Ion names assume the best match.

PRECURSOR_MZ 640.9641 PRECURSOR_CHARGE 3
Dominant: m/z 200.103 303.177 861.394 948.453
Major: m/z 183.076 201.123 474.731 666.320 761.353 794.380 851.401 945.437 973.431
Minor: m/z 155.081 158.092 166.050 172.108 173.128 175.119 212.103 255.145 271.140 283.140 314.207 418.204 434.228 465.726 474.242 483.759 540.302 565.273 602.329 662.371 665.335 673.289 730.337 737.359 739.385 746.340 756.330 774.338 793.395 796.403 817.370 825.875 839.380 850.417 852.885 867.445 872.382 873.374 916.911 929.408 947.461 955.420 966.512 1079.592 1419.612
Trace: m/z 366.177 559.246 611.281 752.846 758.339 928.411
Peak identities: 175.119 y1 +R | 303.177 y3 +GA | 418.204 y4 +N[Deamidated] | 565.273 y5 +F | 283.140 y5^2 | 666.320 y6 +T | 737.359 y7 +A | 794.380 y8 +G | 851.401 y9 +G | 948.453 y10 +P | 474.731 y10^2 | 761.353 y15^2 | 825.875 y16^2 +E | 861.394 y17^2 +A | 200.103 b2 +AQ | 271.140 b3 +A | 758.339 b7 | 872.382 b8 +N | 973.431 b9 +T | 158.092 y1-17 | 465.726 y10-18^2 | 752.846 y15-17^2 | 817.370 y16-17^2 | 852.885 y17-17^2 | 916.911 y18-17^2 | 183.076 b2-17 | 955.420 b9-18 | 172.108 a2 | 945.437 a9 | 155.081 internal-PG | 212.103 internal-PGG
Peptide call: AQAESRDNTPGGATFN[Deamidated]GAR
Conf.: 99%
Could also be: none in contention
Mods: deamidation on N16 | Chemical formula: C77H121N27O31 | Monoisotopic mass: 1919.8722 Da | Mass error: -0.9 ppm | From protein: Outer membrane porin (SPO3430, Q5LMY2) | Species: Ruegeria pomeroyi | Order not shown by the fragments: A1-Q2, S5-D7, G17-A18

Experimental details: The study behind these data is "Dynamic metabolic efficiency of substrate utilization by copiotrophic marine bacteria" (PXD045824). Species in the dataset: Alteromonas macleodii and Ruegeria pomeroyi DSS-3. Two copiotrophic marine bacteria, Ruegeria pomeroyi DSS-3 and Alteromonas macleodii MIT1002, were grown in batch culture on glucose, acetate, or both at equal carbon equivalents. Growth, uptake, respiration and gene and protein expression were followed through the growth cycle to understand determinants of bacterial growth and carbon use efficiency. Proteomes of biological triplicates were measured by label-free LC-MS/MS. Recorded for this sample: strain: DSS-3; material: cells; medium: acetate. Digestion of the proteins employed trypsin. The spectra were recorded on Orbitrap Fusion.